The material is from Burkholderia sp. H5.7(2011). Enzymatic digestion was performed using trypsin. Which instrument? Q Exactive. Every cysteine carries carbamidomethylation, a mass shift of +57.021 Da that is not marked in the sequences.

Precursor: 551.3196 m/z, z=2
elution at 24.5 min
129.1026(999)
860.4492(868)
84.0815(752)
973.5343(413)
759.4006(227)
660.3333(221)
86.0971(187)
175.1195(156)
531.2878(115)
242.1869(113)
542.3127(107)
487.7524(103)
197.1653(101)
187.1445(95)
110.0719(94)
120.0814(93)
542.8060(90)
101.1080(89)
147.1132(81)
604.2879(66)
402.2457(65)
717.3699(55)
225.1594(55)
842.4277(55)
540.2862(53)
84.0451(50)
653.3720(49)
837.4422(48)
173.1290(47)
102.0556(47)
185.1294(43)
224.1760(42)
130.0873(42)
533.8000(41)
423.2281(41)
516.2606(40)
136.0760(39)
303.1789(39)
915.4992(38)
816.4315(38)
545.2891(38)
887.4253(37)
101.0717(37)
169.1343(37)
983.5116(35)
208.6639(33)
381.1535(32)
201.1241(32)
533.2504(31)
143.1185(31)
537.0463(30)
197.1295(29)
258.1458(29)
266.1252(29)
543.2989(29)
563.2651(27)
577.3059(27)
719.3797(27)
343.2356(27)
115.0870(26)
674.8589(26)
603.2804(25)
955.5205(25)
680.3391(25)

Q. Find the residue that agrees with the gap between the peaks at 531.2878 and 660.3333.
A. The match is glutamate (E): gap 129.0455, residue mass 129.0426.

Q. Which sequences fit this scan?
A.
1. KLTVEENIR [99%]

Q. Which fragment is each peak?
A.
84.0451: imm(E-H2O)
84.0815: imm(K-NH3)
86.0971: imm(L/I)
101.1080: a1
102.0556: imm(E)
173.1290: internal-TV-CO
175.1195: y1
201.1241: internal-TV
224.1760: b2-H2O
225.1594: b2-NH3
242.1869: b2
343.2356: b3
402.2457: y3
531.2878: y4
542.3127: parent-H2O 2+
542.8060: parent-NH3 2+
660.3333: y5
759.4006: y6
860.4492: y7
955.5205: y8-H2O
973.5343: y8

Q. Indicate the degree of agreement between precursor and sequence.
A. Error +5.1 ppm vs. calculated m/z 551.3168.